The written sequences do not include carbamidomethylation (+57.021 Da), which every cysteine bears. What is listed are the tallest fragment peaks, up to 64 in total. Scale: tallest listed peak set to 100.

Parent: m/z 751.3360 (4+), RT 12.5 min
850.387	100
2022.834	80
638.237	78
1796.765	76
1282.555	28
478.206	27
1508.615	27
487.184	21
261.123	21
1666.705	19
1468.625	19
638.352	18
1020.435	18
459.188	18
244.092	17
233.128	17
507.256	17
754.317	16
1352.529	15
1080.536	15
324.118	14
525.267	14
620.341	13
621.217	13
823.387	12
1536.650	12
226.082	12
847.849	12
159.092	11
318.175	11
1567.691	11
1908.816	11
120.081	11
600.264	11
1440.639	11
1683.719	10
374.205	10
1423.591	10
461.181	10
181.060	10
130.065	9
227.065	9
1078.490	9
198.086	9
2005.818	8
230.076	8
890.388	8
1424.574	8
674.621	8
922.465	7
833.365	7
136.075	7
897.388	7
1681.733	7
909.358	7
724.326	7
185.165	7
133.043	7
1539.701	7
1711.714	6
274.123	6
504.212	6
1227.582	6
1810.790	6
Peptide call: QDPYIASMEHHTDWVNDIVLCCNGK
How sure: fairly confident, 90%
Alternatives: n/a
Mods: only the fixed ones; Molecular formula: C128H192N36O42S3; Precursor mass error: -0.3 ppm; Cleavages seen: 10 of 24; Neutral mass: 3001.315 Da; Order not shown by the fragments: Q1-D2, P3-Y4, I5-W14, V19-L20, N23-K25
Annotated peaks: 850.387 = y(7) | 2022.834 = b(17)-NH3 | 638.237 = y(5) | 478.206 = y(4) | 1508.615 = b(13)-NH3 | 487.184 = b(4)-NH3 | 261.123 = int PY | 1020.435 = b(17)(2+) | 244.092 = b(2) | 233.128 = int PY-CO | 754.317 = b(13)-H2O(2+) | 324.118 = b(3)-NH3 | 621.217 = y(5)-NH3 | 226.082 = b(2)-H2O | 847.849 = b(14)-NH3(2+) | 159.092 = immonium W | 318.175 = y(3) | 600.264 = b(5)-NH3 | 1683.719 = a(14) | 374.205 = int PYI | 461.181 = y(4)-NH3 | 227.065 = b(2)-NH3 | 1078.490 = y(9) | 230.076 = int ND | 833.365 = y(7)-NH3 | 136.075 = immonium Y | 897.388 = b(15)-NH3(2+) | 133.043 = immonium C(cam) | 1711.714 = b(14) | 274.123 = int LC | 504.212 = b(4) | 1810.790 = b(15)

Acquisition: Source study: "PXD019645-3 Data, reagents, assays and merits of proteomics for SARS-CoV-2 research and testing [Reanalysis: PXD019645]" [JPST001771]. The sample: material: cells. Enzyme used for proteolysis: trypsin. Spectrometer: Orbitrap Fusion Lumos.